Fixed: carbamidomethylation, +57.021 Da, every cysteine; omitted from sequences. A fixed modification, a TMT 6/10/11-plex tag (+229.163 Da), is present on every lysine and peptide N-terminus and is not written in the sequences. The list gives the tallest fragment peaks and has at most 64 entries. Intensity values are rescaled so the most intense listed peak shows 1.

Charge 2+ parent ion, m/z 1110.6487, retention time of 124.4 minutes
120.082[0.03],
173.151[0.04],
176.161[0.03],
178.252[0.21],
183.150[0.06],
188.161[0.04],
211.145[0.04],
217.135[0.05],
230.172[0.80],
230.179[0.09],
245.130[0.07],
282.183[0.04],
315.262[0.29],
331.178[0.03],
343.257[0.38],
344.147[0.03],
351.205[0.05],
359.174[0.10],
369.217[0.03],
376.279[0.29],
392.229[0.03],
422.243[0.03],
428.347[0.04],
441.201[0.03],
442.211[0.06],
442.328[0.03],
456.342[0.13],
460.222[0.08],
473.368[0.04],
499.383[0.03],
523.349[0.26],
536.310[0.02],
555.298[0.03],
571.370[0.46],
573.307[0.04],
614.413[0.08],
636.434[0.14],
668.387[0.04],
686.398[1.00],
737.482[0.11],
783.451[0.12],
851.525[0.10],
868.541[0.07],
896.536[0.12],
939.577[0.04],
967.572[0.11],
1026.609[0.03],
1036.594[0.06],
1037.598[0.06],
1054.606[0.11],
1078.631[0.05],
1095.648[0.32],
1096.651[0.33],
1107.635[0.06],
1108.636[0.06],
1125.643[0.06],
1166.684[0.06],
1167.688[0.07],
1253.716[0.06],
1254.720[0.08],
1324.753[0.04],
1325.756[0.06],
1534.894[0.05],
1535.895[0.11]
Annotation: {"y1 +K": 376.279, "y2 +F": 523.349, "y3 +L": 636.434, "y4 +T": 737.482, "y5 +N": 851.525, "y7 +PF": 1095.648, "y8 +A": 1166.684, "y9 +S": 1253.716, "y10 +A": 1324.753, "y12 +PI": 1534.894, "b1 +I": 343.257, "b2 +L": 456.342, "b3 +D": 571.370, "b4 +D": 686.398, "b5 +P": 783.451, "b6 +I": 896.536, "b7 +A": 967.572, "b8 +S": 1054.606, "b9 +A": 1125.643, "y7-NH3": 1078.631, "b4-H2O": 668.387, "b8-H2O": 1036.594, "b9-H2O": 1107.635, "a1": 315.262, "a2": 428.347, "a6": 868.541, "a7": 939.577, "a8": 1026.609, "int(PI-CO)": 183.150, "int(PI)": 211.145, "int(PF-CO)": 217.135, "int(PF)": 245.130, "int(PIA)": 282.183, "int(LDD)": 344.147, "int(PFN)": 359.174, "int(PIAS)": 369.217, "int(LDDP)": 441.201, "int(PFNT)": 460.222, "int(PFNTL)": 573.307, "imm(F)": 120.082, "intact tag": 230.172, "b8-H2O M+1": 1037.598, "y7 M+1": 1096.651, "b9-H2O M+1": 1108.636, "y8 M+1": 1167.688, "y9 M+1": 1254.720, "y10 M+1": 1325.756}
Peptide: ILDDPIASAPFNTLFK
Posterior probability: 99%
Mods: only the fixed ones
Monoisotopic mass: 2219.2608 Da
Precursor mass error: +9.9 ppm
Share of listed intensity explained: 88%
Cleavages seen: 14 of 15
Species: Desulfitobacterium hafniense
Observed mass: 2219.283 Da
Residues the ladder does not order: P10-F11

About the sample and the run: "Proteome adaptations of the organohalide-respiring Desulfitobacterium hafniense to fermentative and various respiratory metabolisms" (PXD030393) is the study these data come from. The sample was obtained from Desulfitobacterium hafniense DCB-2. Sample conditions: strain: DCB-2; material: cells; extract: OFF-Gel peptide fraction; fraction: 01. The proteins had been digested by trypsin. MS2 spectra: HCD, acquired on Orbitrap Fusion Lumos.